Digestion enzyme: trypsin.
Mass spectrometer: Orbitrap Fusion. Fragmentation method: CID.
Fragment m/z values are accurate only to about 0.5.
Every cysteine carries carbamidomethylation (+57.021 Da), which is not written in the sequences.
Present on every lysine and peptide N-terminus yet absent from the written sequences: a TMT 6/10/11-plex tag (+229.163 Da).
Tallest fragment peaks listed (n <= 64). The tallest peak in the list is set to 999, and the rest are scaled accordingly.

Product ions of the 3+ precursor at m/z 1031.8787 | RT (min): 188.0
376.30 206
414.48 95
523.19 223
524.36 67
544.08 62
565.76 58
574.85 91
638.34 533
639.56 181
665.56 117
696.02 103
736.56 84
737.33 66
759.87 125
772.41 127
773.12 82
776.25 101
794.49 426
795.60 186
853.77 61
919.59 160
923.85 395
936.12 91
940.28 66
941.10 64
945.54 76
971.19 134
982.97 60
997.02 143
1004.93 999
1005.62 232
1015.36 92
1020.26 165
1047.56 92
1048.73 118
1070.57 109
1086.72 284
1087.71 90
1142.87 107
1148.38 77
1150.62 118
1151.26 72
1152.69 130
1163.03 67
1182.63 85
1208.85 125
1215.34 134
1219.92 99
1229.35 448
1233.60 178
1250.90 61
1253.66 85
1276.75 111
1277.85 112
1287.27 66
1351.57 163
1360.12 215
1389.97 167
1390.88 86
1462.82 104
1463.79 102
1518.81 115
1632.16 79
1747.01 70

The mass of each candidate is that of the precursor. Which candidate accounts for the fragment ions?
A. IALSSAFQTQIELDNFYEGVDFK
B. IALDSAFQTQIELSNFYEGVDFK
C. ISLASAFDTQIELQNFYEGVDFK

A.

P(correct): 99%
Interpreted peaks: 376.30 = y1 | 414.48 = b2 | 523.19 = y2 | 524.36 = y2 13C | 544.08 = y7(2+) | 638.34 = y3 | 759.87 = b12(2+) | 772.41 = b6 | 794.49 = y5 | 795.60 = y5 13C | 919.59 = b7 | 923.85 = y6 | 1004.93 = b16(2+) | 1047.56 = b8 | 1086.72 = y7 | 1087.71 = y7 13C | 1150.62 = b18(2+) | 1152.69 = y17-H2O(2+) | 1219.92 = b20-H2O(2+) | 1233.60 = y8 | 1276.75 = b10 | 1360.12 = b22(2+) | 1389.97 = b11 | 1390.88 = b11 13C | 1462.82 = y10 | 1463.79 = y10 13C | 1518.81 = b12 | 1632.16 = b13 | 1747.01 = b14